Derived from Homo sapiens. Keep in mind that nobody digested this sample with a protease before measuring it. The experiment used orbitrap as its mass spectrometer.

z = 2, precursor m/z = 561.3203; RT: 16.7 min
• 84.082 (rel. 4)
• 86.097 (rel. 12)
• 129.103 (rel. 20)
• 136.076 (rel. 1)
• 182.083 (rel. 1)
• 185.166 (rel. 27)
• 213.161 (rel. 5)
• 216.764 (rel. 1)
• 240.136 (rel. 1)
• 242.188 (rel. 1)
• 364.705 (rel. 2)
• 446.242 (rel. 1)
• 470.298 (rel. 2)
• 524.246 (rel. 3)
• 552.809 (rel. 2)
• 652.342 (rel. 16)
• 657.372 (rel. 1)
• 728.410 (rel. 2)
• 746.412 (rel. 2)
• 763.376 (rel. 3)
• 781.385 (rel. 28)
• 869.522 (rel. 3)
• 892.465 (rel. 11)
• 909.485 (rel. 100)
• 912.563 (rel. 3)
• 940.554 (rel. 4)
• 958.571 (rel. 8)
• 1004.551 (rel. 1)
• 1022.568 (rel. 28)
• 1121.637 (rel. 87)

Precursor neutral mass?
Take the m/z, subtract 1.00728, multiply what remains by 2, and you get 1120.626 Da.

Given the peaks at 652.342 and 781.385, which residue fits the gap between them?
The gap equals 129.043 and corresponds to glutamate (E), which has a residue mass of 129.043.

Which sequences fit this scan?
VIKEKRDAY
Probability correct: 0.99

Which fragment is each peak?
84.08	immonium K-17
86.10	immonium L/I
136.08	immonium Y
182.08	y1
185.17	a2
213.16	b2
242.19	internal-IK
446.24	y7-18^2
470.30	b4
524.25	y4
552.81	p-17^2
652.34	y5
763.38	y6-18
781.39	y6
869.52	b7
892.47	y7-17
909.49	y7
912.56	a8
940.55	b8
1004.55	y8-18
1022.57	y8
1121.64	p

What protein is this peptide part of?
Glutathione reductase, mitochondrial (GSR, P00390), residues 142 to 150.

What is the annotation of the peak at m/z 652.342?
It is y5 at m/z 652.342: the last 5 residues (KRDAY), charge 1+.

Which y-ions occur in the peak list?
y1, y4, y5, y6, y7 and y8.

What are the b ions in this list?
b2, b4, b7 and b8.